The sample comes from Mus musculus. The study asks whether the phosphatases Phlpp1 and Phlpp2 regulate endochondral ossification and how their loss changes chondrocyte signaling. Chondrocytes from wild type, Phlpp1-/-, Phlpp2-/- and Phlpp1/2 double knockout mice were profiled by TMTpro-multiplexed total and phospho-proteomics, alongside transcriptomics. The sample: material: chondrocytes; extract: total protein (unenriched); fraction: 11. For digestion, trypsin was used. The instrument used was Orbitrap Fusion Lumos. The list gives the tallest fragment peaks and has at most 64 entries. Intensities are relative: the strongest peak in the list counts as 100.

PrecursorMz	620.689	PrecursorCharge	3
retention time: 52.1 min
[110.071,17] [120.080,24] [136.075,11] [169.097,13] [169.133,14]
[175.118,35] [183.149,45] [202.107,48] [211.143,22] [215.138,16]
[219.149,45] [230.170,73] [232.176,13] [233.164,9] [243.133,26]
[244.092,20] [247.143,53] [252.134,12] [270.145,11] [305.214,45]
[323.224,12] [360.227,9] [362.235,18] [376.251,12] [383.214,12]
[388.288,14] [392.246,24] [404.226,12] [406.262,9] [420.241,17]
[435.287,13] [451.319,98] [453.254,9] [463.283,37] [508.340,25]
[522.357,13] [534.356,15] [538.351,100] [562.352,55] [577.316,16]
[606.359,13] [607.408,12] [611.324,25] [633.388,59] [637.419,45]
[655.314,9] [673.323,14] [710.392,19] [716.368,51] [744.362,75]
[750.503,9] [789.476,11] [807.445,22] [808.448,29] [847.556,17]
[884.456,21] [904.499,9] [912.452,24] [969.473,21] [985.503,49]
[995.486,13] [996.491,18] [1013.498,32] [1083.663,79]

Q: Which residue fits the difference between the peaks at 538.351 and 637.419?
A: They sit 99.068 apart, and that matches valine (V) (residue mass 99.068).

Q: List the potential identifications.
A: REQTASAPATPLVSK[+304.2071]
Est. probability: 99%

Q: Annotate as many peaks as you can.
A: PAT-H2O internal at 252.134, PAT internal at 270.145, cleaved tag at 305.214, y1 at 451.319, y2 at 538.351, y3 at 637.419, b6-H2O at 655.314, b6 at 673.323, a7 at 716.368, b7 at 744.362, y4 at 750.503, y5 at 847.556, a9 at 884.456, b9 at 912.452, a10 at 985.503, b10-H2O at 995.486, b10 at 1013.498

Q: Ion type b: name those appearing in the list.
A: b6, b7, b9 and b10.

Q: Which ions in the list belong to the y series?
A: y1, y2, y3, y4 and y5.